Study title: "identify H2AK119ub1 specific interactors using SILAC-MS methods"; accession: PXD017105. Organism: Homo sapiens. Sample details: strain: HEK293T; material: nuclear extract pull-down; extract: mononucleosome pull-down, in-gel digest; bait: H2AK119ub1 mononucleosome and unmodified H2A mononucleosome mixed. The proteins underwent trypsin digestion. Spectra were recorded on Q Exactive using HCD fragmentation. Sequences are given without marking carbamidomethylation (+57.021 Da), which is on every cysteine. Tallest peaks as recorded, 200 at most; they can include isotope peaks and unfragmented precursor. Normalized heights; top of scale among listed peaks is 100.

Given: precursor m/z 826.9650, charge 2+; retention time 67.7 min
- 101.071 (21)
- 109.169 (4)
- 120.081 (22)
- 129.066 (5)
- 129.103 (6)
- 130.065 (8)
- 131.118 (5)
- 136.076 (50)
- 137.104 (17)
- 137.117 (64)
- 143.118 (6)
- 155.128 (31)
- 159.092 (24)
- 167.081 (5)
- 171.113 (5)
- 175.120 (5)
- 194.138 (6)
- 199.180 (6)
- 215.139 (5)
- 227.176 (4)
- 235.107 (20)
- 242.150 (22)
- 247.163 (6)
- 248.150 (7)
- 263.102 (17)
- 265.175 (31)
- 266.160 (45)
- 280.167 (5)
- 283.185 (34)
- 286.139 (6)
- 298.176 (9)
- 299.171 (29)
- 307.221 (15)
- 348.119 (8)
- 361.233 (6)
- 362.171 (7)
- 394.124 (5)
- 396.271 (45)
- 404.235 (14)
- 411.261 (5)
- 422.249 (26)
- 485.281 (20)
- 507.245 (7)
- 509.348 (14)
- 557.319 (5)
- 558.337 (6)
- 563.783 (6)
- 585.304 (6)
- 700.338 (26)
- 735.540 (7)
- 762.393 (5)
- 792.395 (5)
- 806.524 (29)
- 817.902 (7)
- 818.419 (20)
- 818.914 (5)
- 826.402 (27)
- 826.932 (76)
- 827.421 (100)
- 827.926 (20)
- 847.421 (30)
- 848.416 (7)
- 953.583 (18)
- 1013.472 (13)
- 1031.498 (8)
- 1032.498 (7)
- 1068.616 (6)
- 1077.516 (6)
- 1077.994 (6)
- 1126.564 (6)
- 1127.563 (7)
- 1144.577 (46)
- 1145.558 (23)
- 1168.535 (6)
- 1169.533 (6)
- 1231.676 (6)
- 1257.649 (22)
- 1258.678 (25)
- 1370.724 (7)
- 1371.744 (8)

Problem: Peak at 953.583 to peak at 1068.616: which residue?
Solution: The gap amounts to 115.033; the matching residue is aspartate (D) at residue mass 115.027.

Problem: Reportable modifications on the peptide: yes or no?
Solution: Yes, the following: a heavy SILAC label on K1 and a heavy SILAC label on K14.

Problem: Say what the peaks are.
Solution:
101.071: imm(Q)
120.081: imm(F)
136.076: imm(Y)
137.117: y1-H2O
143.118: int GI-CO
155.128: y1
171.113: int GI
194.138: b2
199.180: int LI-CO
227.176: int LI
235.107: int DF-CO
242.150: int LQ
263.102: int DF
265.175: y2-H2O
266.160: y2-NH3
280.167: int PSL-H2O
283.185: y2
286.139: int GID
298.176: int PSL
307.221: b3
394.124: int DYD
396.271: y3
404.235: b4-H2O
411.261: int PSLI
422.249: b4
507.245: b9-H2O^2
509.348: y4
557.319: a5
563.783: b10-H2O^2
585.304: b5
700.338: b6
806.524: y7
847.421: b7
953.583: y8
1013.472: b9-H2O
1031.498: b9
1032.498: b9 isotope
1068.616: y9
1126.564: b10-H2O
1127.563: b10-NH3
1144.577: b10
1231.676: y10
1257.649: b11
1370.724: b12

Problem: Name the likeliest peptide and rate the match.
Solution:
- K(+8)GIDYDFPSLILQK(+8) (prob. 99%)

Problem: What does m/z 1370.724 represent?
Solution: The identity of the m/z 1370.724 peak is b12: the first 12 residues (KGIDYDFPSLIL), charge 1+.

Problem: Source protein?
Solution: MKI67 FHA domain-interacting nucleolar phosphoprotein (NIFK, Q9BYG3), residues 179 to 192.